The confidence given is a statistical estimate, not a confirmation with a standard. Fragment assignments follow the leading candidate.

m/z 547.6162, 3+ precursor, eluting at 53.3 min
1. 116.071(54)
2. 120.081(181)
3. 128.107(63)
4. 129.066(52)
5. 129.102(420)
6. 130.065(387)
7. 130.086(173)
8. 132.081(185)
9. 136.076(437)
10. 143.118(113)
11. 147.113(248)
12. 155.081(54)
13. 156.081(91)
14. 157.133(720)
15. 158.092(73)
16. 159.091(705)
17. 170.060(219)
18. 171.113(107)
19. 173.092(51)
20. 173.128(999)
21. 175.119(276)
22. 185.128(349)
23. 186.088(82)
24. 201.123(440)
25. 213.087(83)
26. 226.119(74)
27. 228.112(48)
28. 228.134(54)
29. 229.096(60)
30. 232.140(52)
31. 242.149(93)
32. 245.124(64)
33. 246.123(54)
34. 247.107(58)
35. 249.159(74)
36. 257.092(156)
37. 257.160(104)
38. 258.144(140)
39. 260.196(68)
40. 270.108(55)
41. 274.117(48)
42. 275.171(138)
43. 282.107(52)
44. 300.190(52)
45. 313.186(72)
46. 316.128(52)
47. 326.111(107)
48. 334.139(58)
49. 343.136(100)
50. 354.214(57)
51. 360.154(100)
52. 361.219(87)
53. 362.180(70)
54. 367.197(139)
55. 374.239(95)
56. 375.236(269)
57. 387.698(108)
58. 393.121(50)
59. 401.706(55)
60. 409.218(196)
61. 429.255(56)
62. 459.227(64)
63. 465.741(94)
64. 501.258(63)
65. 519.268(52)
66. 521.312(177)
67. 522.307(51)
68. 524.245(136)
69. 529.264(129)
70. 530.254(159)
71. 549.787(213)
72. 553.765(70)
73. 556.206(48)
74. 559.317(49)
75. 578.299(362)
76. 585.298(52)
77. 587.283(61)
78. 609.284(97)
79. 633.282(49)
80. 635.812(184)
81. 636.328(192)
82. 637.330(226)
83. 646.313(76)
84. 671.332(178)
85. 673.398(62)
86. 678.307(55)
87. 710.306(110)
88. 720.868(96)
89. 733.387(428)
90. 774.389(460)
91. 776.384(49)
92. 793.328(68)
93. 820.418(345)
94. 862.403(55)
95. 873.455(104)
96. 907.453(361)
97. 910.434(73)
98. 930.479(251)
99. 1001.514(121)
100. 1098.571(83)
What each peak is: 173.128: a2; 774.389: y6; 201.123: b2; 136.076: immonium Y; 578.299: y11++; 175.119: y1; 930.479: y8; 637.330: y5; 549.787: y10++; 409.218: y3; 635.812: y12++; 671.332: y13++; 524.245: y4; 1001.514: y9; 387.698: y6++; 873.455: y7; 720.868: y14++; 465.741: y8++; 1098.571: y10; 226.119: int. GPA; 158.092: y1-NH3; 501.258: y9++; 270.108: int. DGP; 228.134: int. AGV; 300.190: b3
Proposed peptide: TVVADGPAGVHIDAYR (prob. 99%)
Modified residues: none
Bond coverage: 13 of 15
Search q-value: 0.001
Taxon: Segatella baroniae
Observed mass: 1639.827 Da
Specificity: one end was not made by the enzyme
Residues whose order the peaks leave open: T1-V2, A14-Y15

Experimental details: The sample material stems from Segatella baroniae B14. Protein extraction, SDS-PAGE, in-gel tryptic digest, STAGE tips; nano-LC (C18, 110 min gradient) on Q Exactive HF-X, label-free quantification with MaxQuant. Enzyme used for proteolysis: trypsin. Ion dissociation was performed by HCD.